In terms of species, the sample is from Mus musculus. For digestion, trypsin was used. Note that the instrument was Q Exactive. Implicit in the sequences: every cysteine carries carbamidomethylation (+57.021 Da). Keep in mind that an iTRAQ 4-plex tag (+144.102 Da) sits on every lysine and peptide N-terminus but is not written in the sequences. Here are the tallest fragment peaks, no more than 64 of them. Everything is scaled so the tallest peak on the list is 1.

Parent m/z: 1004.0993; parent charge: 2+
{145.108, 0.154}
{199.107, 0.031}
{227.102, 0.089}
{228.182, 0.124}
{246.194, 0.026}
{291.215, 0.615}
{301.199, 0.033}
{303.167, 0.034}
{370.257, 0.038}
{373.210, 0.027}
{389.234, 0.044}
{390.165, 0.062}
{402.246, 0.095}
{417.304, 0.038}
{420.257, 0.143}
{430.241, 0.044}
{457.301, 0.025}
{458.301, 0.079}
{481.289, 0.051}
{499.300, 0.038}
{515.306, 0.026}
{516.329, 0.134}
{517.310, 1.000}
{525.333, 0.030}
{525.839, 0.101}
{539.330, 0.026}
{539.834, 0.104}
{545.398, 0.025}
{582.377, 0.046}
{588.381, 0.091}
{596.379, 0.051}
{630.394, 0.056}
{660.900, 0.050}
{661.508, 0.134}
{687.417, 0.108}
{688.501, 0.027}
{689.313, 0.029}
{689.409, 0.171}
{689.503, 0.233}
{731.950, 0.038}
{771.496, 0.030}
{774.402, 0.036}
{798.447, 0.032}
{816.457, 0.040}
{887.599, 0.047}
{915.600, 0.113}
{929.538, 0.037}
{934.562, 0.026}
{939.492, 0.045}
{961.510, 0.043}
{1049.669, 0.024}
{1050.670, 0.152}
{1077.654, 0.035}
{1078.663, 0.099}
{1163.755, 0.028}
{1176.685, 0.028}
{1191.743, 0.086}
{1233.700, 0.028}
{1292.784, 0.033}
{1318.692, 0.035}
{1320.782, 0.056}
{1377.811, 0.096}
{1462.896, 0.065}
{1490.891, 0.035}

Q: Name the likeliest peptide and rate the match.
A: KKPEYLEGLPEK (0.99)

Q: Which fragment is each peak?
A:
mz,ion
145.108,tag ion
199.107,PE-CO internal
227.102,PE internal
291.215,y_1
370.257,KP internal
390.165,PEY internal
402.246,y_2-H2O
417.304,b_1
420.257,y_2
499.300,y_3-H2O
517.310,y_3
596.379,b_6++
630.394,y_4
660.900,b_7++
661.508,a_2
687.417,y_5
689.313,PEYLEG internal
689.409,b_8++
689.503,b_2
798.447,y_6-H2O
816.457,y_6
887.599,a_4
915.600,b_4
929.538,y_7
1050.670,a_5
1078.663,b_5
1163.755,a_6
1191.743,b_6
1318.692,y_10
1320.782,b_7
1377.811,b_8
1462.896,a_9
1490.891,b_9

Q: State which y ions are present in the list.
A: y1, y2, y3, y4, y5, y6, y7 and y10.

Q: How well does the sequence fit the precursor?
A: The error is -2.9 ppm relative to the theoretical m/z of 1004.1022.

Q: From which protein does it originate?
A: Glutathione S-transferase Mu 2 (Gstm2, P15626), residues 123 to 134; the same sequence is also encoded elsewhere (other genes: 1).